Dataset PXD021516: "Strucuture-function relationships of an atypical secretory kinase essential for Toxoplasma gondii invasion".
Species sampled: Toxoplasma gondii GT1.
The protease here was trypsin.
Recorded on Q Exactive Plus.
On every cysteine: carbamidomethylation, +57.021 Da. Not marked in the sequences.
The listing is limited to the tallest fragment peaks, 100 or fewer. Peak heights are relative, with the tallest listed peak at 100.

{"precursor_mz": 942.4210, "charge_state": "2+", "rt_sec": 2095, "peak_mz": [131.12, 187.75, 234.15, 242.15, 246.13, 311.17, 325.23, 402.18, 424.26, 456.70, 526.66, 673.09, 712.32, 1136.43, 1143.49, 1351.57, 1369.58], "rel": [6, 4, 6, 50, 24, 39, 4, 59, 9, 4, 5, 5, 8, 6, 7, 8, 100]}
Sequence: LQCLPESTDQTDFDSK
Confidence in the match: 0.90
Close rivals: n/a
Modifications: only the fixed ones
Formula: C78H122N20O32S
Calculated monoisotopic mass: 1882.8255 Da
Matched intensity: 69%
Bonds covered: 6 of 15
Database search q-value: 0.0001
Protein match: Micronemal protein 8 (MIC8, Q9BIM7)
Location: 576-591
Taxon: Toxoplasma gondii
Observed mass: 1882.827 Da
Stretches of unproven order: L1-Q2, P5-E6, S7-Q10, T11-D14, S15-K16
Marked peaks:
- y12, 1369.58
- b3, 402.18
- b2, 242.15
- y6, 712.32
- y12-H2O, 1351.57
- y10, 1143.49
- y2, 234.15